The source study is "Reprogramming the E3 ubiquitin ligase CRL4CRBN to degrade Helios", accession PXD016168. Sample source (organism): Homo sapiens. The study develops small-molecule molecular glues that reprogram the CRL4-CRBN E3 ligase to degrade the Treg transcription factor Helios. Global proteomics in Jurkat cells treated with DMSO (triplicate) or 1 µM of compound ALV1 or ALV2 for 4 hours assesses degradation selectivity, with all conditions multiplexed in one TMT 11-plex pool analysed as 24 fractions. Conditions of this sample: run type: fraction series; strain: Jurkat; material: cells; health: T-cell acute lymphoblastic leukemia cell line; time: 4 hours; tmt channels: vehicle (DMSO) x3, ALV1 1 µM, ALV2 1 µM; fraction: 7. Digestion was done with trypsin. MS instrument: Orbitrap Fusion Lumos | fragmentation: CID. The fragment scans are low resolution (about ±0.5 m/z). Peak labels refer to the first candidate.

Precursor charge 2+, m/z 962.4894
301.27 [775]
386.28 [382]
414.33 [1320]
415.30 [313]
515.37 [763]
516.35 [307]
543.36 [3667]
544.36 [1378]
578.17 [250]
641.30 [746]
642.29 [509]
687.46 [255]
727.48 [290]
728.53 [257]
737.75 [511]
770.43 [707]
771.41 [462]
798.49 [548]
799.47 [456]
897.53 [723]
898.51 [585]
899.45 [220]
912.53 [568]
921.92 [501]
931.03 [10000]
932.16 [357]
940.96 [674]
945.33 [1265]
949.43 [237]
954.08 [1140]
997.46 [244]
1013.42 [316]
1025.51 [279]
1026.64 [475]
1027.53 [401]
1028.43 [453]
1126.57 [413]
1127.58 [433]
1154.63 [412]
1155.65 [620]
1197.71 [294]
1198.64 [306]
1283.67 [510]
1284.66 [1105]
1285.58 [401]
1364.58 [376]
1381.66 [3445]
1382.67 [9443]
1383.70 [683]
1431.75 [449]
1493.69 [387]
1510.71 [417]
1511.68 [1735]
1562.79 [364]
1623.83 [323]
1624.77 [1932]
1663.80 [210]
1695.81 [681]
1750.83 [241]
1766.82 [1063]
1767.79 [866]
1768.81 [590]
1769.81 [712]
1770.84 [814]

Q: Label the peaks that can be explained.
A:
- y5, 641.30
- y9, 1126.57
- y10, 1197.71
- y11, 1284.66
- y12, 1381.66
- y13, 1510.71
- y14, 1623.83
- b1, 301.27
- b2, 414.33
- b3, 543.36
- b5, 727.48
- b6, 798.49
- b7, 897.53
- b8, 1025.51
- b9, 1154.63
- b10, 1283.67
- y12-NH3, 1364.58
- y13-NH3, 1493.69
- a2, 386.28
- a3, 515.37
- b2 M+1, 415.30
- b3 M+1, 544.36
- y11 M+1, 1285.58

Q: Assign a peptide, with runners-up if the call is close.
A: (tmt)-ALEPSAVQEEFMTSR
Reliability: high, 99%

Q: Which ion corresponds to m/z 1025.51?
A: That's b8 at m/z 1025.51, in other words the first 8 residues (ALEPSAVQ), charge 1+.